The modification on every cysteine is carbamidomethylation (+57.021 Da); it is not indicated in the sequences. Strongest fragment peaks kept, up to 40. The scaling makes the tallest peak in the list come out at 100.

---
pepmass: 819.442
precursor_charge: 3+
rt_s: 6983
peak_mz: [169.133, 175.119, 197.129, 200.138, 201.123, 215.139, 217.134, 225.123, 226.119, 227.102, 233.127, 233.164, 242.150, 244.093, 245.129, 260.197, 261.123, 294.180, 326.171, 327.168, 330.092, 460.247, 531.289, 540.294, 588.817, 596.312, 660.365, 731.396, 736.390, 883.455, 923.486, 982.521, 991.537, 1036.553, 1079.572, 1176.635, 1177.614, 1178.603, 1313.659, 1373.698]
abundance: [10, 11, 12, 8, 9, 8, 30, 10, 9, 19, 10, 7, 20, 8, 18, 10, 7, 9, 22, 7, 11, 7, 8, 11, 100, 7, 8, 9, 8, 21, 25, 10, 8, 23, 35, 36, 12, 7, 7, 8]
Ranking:
* LPQTPLDTGIPFPPVFSTSSAGVK | probable, 85%
Modified residues: none
Theoretical neutral mass: 2455.2999 Da
Bond coverage: 7 of 23
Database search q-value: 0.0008
Protein: Lysine-specific demethylase 3B (KDM3B, Q7LBC6)
Protein's organism: Homo sapiens
Observed mass: 2455.304 Da
Residues whose order the peaks leave open: L1-G9, P11-F12, S17-K24
Identified fragments:
y8 736.390
y9 883.455
y10 982.521
y11 1079.572
y11 2+ 540.294
y12 1176.635
y12 2+ 588.817
b9 923.486
b10 1036.553
y11-H2O 2+ 531.289
int(PV-CO) 169.133
int(PV) 197.129
int(PF-CO) 217.134
int(PQ) 226.119
int(PF) 245.129
int(PPV) 294.180
int(PLD) 326.171
int(PQT) 327.168

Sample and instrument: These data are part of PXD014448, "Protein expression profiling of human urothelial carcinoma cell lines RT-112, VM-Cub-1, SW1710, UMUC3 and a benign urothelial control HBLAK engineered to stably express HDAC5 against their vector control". Species sampled: Homo sapiens. The sample: strain: UM-UC-3; material: cultured cells; genotype: HDAC5 overexpression (lentiviral); health: urothelial carcinoma; medium: DMEM GlutaMAX with 10% fetal calf serum. Proteins were subjected to digestion with trypsin. The peptide ions were fragmented by HCD; the mass spectrometer was Q Exactive.